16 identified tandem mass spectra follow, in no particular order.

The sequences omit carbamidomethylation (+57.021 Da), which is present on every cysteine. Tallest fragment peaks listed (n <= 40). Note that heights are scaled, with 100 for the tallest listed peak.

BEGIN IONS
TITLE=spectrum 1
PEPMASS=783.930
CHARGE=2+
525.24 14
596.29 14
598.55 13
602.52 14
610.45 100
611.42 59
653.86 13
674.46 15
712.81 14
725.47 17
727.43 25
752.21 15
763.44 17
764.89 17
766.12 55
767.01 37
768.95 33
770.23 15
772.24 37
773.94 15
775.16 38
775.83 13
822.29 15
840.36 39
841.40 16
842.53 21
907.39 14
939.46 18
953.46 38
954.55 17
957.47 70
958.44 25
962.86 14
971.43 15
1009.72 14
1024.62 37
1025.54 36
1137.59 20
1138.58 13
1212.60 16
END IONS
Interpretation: TAGSLLALDDPPQIR (confidence 90%)
Modified residues: none; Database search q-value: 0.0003; Source protein: Amine oxidase (KP509_03G019200, A0A8T2V1Z6); Location: 609-623; Protein's organism: Ceratopteris richardii
Ion assignments: [(610.45, "y5"), (725.47, "y6"), (840.36, "y7"), (953.46, "y8"), (1024.62, "y9"), (1137.59, "y10"), (727.43, "b8"), (842.53, "b9"), (957.47, "b10"), (525.24, "b6-18"), (596.29, "b7-18"), (939.46, "b10-18"), (775.16, "precursor-18(2+)"), (841.40, "y7 iso1"), (954.55, "y8 iso1"), (958.44, "b10 iso1"), (1138.58, "y10 iso1")]

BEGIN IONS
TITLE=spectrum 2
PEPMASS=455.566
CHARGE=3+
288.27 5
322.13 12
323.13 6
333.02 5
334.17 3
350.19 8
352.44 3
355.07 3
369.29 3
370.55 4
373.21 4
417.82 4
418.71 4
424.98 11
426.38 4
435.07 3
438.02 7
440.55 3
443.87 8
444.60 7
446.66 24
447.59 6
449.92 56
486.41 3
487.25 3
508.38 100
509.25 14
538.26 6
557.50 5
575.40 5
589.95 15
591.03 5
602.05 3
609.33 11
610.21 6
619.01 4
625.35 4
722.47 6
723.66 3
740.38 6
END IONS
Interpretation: WYPTLEEGNKK (confidence 99%)
Modified residues: none; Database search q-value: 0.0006; Source protein: TPM domain-containing protein (KP509_05G027600, A0A8T2USN3); Location: 170-180; Protein's organism: Ceratopteris richardii
Ion assignments: [(446.66, "y4"), (575.40, "y5"), (508.38, "y9(2+)"), (589.95, "y10(2+)"), (350.19, "b2"), (449.92, "precursor-18(3+)"), (447.59, "y4 iso1")]

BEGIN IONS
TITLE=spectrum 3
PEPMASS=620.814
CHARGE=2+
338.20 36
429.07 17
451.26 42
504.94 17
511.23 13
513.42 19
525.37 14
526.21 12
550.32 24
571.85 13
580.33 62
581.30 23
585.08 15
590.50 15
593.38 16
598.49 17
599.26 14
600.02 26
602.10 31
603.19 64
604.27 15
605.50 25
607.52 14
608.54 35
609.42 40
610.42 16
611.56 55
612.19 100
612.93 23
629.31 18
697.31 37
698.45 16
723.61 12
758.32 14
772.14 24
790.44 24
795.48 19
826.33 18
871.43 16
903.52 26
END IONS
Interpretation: LGDEEFVIYR (confidence 99%)
Modified residues: none; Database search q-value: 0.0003; Source protein: Protein groES (KP509_20G013200, A0A8T2SGG1); Location: 79-88; Protein's organism: Ceratopteris richardii
Ion assignments: [(338.20, "y2"), (451.26, "y3"), (550.32, "y4"), (697.31, "y5"), (826.33, "y6"), (790.44, "b7"), (903.52, "b8"), (612.19, "precursor-18(2+)"), (698.45, "y5 iso1")]

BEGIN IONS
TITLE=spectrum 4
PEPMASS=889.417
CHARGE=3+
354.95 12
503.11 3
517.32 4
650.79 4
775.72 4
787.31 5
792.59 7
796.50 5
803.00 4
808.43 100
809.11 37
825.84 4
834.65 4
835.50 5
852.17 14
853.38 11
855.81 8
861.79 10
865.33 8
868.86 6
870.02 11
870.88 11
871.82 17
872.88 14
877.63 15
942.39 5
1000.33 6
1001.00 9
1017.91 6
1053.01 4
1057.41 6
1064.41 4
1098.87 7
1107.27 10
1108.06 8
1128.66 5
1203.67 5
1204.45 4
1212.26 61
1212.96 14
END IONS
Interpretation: NEPITLDQQNM(+15.99)SAGEHPGVDLQEK (confidence 90%)
Modified residues: oxidation on M11; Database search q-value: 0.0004; Source protein: Uncharacterized protein (KP509_34G055000, A0A8T2QK62); Location: 8082-8105; Protein's organism: Ceratopteris richardii
Ion assignments: [(517.32, "y4"), (942.39, "y17(2+)"), (1107.27, "y20(2+)"), (1212.26, "y22(2+)"), (808.43, "y22(3+)"), (1017.91, "b19(2+)")]

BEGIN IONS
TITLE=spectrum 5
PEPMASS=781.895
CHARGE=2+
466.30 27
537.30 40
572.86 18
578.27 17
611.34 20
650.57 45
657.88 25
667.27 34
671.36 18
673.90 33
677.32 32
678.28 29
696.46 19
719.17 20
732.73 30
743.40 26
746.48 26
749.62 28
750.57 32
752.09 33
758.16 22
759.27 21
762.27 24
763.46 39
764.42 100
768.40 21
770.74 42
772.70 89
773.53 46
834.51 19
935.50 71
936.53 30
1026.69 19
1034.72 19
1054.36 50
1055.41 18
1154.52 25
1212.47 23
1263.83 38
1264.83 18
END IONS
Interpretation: NGQDNVSVVIADFGK (confidence 99%)
Modified residues: none; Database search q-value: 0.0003; Source protein: PPM-type phosphatase domain-containing protein (KP509_22G079500, A0A8T2S6Q3); Location: 365-379; Protein's organism: Ceratopteris richardii
Ion assignments: [(466.30, "y4"), (537.30, "y5"), (650.57, "y6"), (749.62, "y7"), (935.50, "y9"), (1034.72, "y10"), (1263.83, "y12"), (696.46, "y13(2+)"), (1026.69, "b10"), (1212.47, "b12"), (611.34, "b6-17"), (772.70, "precursor-18(2+)"), (936.53, "y9 iso1"), (1264.83, "y12 iso1")]

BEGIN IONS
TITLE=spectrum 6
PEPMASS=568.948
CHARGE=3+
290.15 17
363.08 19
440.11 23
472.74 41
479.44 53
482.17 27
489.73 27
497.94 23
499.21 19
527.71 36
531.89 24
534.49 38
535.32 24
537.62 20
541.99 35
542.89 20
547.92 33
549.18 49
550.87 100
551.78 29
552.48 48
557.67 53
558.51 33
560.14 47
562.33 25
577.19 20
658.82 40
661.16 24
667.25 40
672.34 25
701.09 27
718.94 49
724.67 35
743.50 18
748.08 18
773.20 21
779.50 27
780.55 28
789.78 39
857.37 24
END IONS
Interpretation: KEDVNYVNAHATSTR (confidence 99%)
Modified residues: none; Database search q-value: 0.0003
Ion assignments: [(363.08, "y3"), (672.34, "y6"), (743.50, "y7"), (857.37, "y8"), (560.14, "y10(2+)"), (667.25, "y12(2+)"), (724.67, "y13(2+)"), (482.17, "b8(2+)")]

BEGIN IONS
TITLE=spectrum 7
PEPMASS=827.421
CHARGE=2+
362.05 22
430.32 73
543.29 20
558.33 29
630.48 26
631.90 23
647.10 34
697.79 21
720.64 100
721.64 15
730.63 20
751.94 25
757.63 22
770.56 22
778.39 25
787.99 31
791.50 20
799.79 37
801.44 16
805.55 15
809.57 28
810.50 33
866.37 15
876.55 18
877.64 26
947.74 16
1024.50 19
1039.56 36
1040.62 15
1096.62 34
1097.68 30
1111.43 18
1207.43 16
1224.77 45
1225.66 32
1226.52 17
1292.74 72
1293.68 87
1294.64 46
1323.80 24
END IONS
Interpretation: DVM(+15.99)PVGYFVSLPTGR (confidence 99%)
Modified residues: oxidation on M3; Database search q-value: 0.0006
Ion assignments: [(430.32, "y4"), (543.29, "y5"), (630.48, "y6"), (876.55, "y8"), (1039.56, "y9"), (1096.62, "y10"), (1292.74, "y12"), (647.10, "y12(2+)"), (720.64, "y13(2+)"), (362.05, "b3"), (558.33, "b5"), (778.39, "b7"), (1024.50, "b9"), (1111.43, "b10"), (1224.77, "b11"), (1040.62, "y9 iso1"), (1097.68, "y10 iso1"), (1225.66, "b11 iso1")]

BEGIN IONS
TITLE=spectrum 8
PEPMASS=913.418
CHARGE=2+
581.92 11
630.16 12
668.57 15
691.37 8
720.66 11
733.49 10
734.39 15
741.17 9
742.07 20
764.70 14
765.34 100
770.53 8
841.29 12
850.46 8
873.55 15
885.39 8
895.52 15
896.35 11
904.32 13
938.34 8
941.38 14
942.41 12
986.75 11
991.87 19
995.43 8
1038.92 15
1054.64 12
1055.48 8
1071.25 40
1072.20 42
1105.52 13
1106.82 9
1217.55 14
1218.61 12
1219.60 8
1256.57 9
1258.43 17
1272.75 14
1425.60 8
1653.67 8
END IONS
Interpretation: GFQYLYLTEEDYER (confidence 90%)
Modified residues: none; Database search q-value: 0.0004; Source protein: Acetyl-CoA carboxylase (KP509_39G027900, A0A8T2Q013); Location: 1640-1653; Protein's organism: Ceratopteris richardii
Ion assignments: [(941.38, "y7"), (1054.64, "y8"), (1217.55, "y9"), (885.39, "b7"), (986.75, "b8"), (904.32, "precursor-18(2+)"), (1055.48, "y8 iso1"), (1218.61, "y9 iso1")]

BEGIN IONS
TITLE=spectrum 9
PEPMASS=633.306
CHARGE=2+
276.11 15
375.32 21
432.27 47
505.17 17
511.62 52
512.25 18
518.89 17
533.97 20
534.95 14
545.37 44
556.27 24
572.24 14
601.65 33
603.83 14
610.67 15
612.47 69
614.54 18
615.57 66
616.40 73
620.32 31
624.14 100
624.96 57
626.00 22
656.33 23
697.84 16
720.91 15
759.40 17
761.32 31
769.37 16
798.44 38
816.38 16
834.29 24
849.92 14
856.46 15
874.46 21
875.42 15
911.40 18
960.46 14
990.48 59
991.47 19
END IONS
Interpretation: DEM(+15.99)IDTIGVTR (confidence 99%)
Modified residues: oxidation on M3; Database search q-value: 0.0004; Source protein: 60S ribosomal protein L3 (KP509_26G061200, A0A8T2RNJ2); Location: 215-225; Protein's organism: Ceratopteris richardii
Ion assignments: [(276.11, "y2"), (375.32, "y3"), (432.27, "y4"), (545.37, "y5"), (761.32, "y7"), (874.46, "y8"), (511.62, "y9(2+)"), (505.17, "b4"), (620.32, "b5"), (834.29, "b7"), (990.48, "b9"), (856.46, "y8-18"), (816.38, "b7-18"), (624.14, "precursor-18(2+)"), (991.47, "b9 iso1")]

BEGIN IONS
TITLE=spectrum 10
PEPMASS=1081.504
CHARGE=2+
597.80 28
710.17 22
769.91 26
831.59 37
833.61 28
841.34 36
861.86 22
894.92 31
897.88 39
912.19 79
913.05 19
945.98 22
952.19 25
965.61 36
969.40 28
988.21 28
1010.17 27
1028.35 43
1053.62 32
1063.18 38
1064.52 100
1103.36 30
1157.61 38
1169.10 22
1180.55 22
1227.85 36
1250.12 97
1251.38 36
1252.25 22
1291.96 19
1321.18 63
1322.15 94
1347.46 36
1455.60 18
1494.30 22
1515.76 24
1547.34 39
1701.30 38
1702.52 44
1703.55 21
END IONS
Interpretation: M(+15.99)LSIPGLIAPNEIQDEM(+15.99)GDS (confidence 90%)
Modified residues: oxidation on M1 and oxidation on M17; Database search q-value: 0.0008; Source protein: Importin N-terminal domain-containing protein (KP509_14G073300, A0A8T2T972); Location: 1054-1073; Protein's organism: Ceratopteris richardii
Ion assignments: [(1250.12, "y11"), (1321.18, "y12"), (1547.34, "y14"), (1701.30, "y16"), (841.34, "b8"), (912.19, "b9"), (710.17, "b7-18"), (1347.46, "b13-18"), (913.05, "b9 iso1")]

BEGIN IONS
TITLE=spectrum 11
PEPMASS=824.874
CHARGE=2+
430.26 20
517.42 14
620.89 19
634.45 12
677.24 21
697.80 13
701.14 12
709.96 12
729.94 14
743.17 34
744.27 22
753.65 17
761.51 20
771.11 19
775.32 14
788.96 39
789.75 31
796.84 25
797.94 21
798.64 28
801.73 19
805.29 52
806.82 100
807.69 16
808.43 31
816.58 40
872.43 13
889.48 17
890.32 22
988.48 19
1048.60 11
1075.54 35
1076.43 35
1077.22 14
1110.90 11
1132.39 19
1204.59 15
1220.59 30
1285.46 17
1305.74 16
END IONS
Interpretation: TENTGASVQEDSPTGR (confidence 90%)
Modified residues: none; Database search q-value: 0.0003; Source protein: Uncharacterized protein (KP509_34G055000, A0A8T2QK62); Location: 6344-6359; Protein's organism: Ceratopteris richardii
Ion assignments: [(430.26, "y4"), (517.42, "y5"), (761.51, "y7"), (889.48, "y8"), (988.48, "y9"), (1075.54, "y10"), (709.96, "y14(2+)"), (1132.39, "b11"), (872.43, "y8-17")]

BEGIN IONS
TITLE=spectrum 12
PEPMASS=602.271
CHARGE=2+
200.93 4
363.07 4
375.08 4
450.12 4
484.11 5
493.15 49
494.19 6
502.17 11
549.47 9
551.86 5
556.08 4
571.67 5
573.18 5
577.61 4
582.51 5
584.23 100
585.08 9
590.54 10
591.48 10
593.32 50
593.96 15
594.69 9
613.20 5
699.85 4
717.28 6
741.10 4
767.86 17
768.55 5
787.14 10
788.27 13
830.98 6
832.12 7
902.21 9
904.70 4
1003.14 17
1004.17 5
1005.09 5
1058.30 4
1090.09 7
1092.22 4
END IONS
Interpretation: LSTDSSYSSEK (confidence 99%)
Modified residues: none; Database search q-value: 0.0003; Source protein: Uncharacterized protein (KP509_34G055000, A0A8T2QK62); Location: 179-189; Protein's organism: Ceratopteris richardii
Ion assignments: [(363.07, "y3"), (450.12, "y4"), (613.20, "y5"), (787.14, "y7"), (902.21, "y8"), (1003.14, "y9"), (502.17, "y9(2+)"), (200.93, "b2"), (493.15, "y9-18(2+)"), (573.18, "b6-18"), (593.32, "precursor-18(2+)"), (593.96, "precursor-17(2+)"), (1004.17, "y9 iso1")]

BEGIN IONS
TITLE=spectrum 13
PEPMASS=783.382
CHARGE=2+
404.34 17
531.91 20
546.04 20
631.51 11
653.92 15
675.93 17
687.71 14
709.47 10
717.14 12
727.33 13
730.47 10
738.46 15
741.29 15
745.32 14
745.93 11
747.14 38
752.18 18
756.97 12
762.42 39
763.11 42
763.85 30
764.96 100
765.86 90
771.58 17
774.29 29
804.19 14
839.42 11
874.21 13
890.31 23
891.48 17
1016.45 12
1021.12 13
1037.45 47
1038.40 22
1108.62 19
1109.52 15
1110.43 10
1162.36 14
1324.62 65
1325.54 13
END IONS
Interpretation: LQSEAFQTEQQTR (confidence 99%)
Modified residues: none; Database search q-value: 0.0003; Source protein: Uncharacterized protein (KP509_07G019100, A0A8T2UCG8); Location: 2078-2090; Protein's organism: Ceratopteris richardii
Ion assignments: [(404.34, "y3"), (762.42, "y6"), (890.31, "y7"), (1037.45, "y8"), (1108.62, "y9"), (1324.62, "y11"), (804.19, "b7"), (1162.36, "b10"), (745.32, "y6-17"), (1016.45, "b9-18"), (774.29, "precursor-18(2+)"), (1038.40, "y8 iso1"), (1109.52, "y9 iso1"), (1325.54, "y11 iso1")]

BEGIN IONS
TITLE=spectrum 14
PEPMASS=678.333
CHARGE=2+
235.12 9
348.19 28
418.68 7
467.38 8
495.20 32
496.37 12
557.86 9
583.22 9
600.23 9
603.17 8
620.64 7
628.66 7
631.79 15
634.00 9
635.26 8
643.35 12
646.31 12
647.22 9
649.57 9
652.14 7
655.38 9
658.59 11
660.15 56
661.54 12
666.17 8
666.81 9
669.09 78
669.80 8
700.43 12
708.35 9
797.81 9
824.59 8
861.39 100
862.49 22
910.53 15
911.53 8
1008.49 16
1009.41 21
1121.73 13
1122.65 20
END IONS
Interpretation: SM(+15.99)LFPLLM(+15.99)EDK (confidence 90%)
Modified residues: oxidation on M2 and oxidation on M8; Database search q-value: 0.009; Source protein: 3-hydroxyacyl-CoA dehydrogenase (KP509_02G107100, A0A8T2VD16); Location: 562-572; Protein's organism: Ceratopteris richardii
Ion assignments: [(861.39, "y7"), (1008.49, "y8"), (635.26, "y10(2+)"), (235.12, "b2"), (348.19, "b3"), (495.20, "b4"), (467.38, "a4"), (669.09, "precursor-18(2+)"), (496.37, "b4 iso1"), (862.49, "y7 iso1")]

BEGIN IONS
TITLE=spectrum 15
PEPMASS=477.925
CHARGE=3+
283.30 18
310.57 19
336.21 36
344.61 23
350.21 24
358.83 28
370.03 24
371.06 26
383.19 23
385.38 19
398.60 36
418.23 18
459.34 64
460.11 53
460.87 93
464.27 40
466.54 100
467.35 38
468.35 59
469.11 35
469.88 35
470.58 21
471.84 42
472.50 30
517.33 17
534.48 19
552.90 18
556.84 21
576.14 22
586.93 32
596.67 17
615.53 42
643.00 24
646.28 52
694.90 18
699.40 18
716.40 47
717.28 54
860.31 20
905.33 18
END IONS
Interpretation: AGKPNFTAEQQLK (confidence 90%)
Modified residues: none; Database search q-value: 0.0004; Source protein: Pyruvate phosphate dikinase AMP/ATP-binding domain-containing protein (KP509_12G037200, A0A8T2TI61); Location: 361-373; Protein's organism: Ceratopteris richardii
Ion assignments: [(468.35, "b5"), (615.53, "b6"), (586.93, "b11(2+)"), (336.21, "b4-18"), (385.38, "b8-18(2+)"), (358.83, "y6(2+) or b7(2+)"), (699.40, "y6-17 or b7-17"), (716.40, "y6 or b7")]

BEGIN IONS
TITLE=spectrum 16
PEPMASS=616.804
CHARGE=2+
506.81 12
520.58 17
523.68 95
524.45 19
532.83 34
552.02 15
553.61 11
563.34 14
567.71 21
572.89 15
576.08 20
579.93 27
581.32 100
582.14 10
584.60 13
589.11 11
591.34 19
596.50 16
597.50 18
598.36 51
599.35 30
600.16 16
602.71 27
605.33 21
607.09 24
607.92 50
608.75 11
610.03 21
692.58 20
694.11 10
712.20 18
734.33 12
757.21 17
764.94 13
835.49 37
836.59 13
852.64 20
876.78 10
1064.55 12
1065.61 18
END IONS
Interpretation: APTQTEELSEK (confidence 99%)
Modified residues: none; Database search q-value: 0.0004; Source protein: Uncharacterized protein (KP509_34G055000, A0A8T2QK62); Protein's organism: Ceratopteris richardii
Ion assignments: [(605.33, "y5"), (734.33, "y6"), (835.49, "y7"), (1064.55, "y9"), (532.83, "y9(2+)"), (581.32, "y10(2+)"), (757.21, "b7"), (607.92, "precursor-18(2+)"), (836.59, "y7 iso1")]

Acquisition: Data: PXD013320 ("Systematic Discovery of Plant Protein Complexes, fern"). Sample source (organism): Ceratopteris richardii. The enzyme used for digestion was trypsin. Spectra from Orbitrap Fusion. Low-resolution MS/MS; allow 0.5 m/z on fragment masses.